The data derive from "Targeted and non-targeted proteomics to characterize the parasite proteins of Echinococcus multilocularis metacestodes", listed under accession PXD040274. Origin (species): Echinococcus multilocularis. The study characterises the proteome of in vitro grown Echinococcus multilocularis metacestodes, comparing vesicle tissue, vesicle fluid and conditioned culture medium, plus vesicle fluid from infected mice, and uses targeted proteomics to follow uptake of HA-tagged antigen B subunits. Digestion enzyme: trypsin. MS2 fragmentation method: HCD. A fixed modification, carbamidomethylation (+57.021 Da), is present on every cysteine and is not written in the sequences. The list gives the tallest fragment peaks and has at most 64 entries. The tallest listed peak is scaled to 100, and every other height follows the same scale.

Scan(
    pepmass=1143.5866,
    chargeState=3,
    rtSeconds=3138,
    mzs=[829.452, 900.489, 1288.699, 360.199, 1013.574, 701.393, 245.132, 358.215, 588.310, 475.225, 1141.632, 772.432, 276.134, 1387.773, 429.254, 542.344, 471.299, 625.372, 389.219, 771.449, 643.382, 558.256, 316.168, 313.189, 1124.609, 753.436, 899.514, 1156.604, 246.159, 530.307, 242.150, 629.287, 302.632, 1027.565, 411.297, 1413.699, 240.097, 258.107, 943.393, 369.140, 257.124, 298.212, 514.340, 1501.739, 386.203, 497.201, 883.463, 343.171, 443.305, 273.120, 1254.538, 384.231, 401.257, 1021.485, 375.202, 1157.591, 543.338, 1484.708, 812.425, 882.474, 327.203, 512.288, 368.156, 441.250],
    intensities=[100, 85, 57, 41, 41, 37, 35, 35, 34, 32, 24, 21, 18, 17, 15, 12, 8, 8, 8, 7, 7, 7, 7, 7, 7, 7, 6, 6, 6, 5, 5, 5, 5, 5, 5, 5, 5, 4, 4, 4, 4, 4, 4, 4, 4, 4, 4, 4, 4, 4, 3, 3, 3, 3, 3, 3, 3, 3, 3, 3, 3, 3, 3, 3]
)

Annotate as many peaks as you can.
  829.452 y8
  900.489 y9
  1288.699 y12
  360.199 y3
  1013.574 y10
  701.393 y6
  245.132 b2
  358.215 b3
  588.310 y5
  475.225 y4
  1141.632 y11
  772.432 y7
  276.134 internal-FQ
  1387.773 y13
  471.299 b4
  625.372 b6-H2O
  389.219 internal-FQL
  771.449 b7
  643.382 b6
  313.189 internal-QLA
  1124.609 y11-NH3
  753.436 b7-H2O
  1156.604 b10
  246.159 y2
  242.150 internal-QL
  1027.565 b9
  411.297 internal-LILA
  1413.699 b12
  240.097 internal-QE-H2O
  258.107 internal-QE
  257.124 internal-QQ
  298.212 internal-ILA
  386.203 internal-GTNL
  883.463 y9-NH3
  343.171 y3-NH3
  443.305 a4
  273.120 internal-GTN
  375.202 internal-VFQ
  812.425 y8-NH3
  882.474 b8-NH3
  327.203 internal-NLV

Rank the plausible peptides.
MLILATQQQEQEAGDGTNLVFQLAGALLDNAR
P(correct): 99%
Other possibilities: none close